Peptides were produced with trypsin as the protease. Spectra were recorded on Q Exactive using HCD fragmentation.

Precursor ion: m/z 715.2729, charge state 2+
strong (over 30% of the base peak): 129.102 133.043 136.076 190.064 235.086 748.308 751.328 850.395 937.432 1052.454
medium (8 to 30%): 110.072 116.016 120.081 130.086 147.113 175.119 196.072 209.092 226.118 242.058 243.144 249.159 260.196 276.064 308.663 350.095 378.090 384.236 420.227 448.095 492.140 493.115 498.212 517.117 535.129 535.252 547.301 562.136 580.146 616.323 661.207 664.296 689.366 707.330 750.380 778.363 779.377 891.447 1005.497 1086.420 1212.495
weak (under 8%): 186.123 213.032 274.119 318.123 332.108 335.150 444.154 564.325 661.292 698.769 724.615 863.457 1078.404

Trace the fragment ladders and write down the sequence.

From precursor m/z 715.2729 and charge 2+, the neutral mass comes to 1428.531 Da.

From a start of water plus a proton (19.018), the y ions read from the C-terminal end:
y1 147.113: +128.095 = K
y2 260.196: +113.083 = L/I
y3 420.227: +160.031 = C(+57.02)
y4 535.252: +115.025 = D
y5 664.296: +129.044 = E
y6 751.328: +87.032 = S
y7 850.395: +99.067 = V
y8 937.432: +87.037 = S
y9 1052.454: +115.022 = D
y10 1212.495: +160.041 = C(+57.02)
MH+ minus the last y ion: 217.04 = C(+57.02) with the terminal +57.02

The b ladder begins at 1.007 (a proton) and is read from the N-terminus:
b? 378.090: +377.083 = residues not identified by this step
b? 493.115: +115.025 = D
b? 580.146: +87.031 = S

Match = [+57.0215]-C[+57.0215]C[+57.0215]DSVSEDC[+57.0215]IK, mass (calc.) = 1428.532 Da. The mass differences alone cannot distinguish L from I.

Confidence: 0.90
Marked peaks:
y1+: 147.113
y2+: 260.196
y3+: 420.227
y4+: 535.252
y5+: 664.296
y6+: 751.328
y7+: 850.395
y8+: 937.432
y9+: 1052.454
y10+: 1212.495
b2+: 378.090
b3+: 493.115
b4+: 580.146
y1-H2O+: 129.102
y1-NH3+: 130.086
b4-H2O+: 562.136
b5-H2O+: 661.207
a1+: 190.064
a2+: 350.095
internal-C[+57.0215]D: 276.064
internal-SED: 332.108
internal-SEDC[+57.0215]: 492.140
imm C(cam): 133.043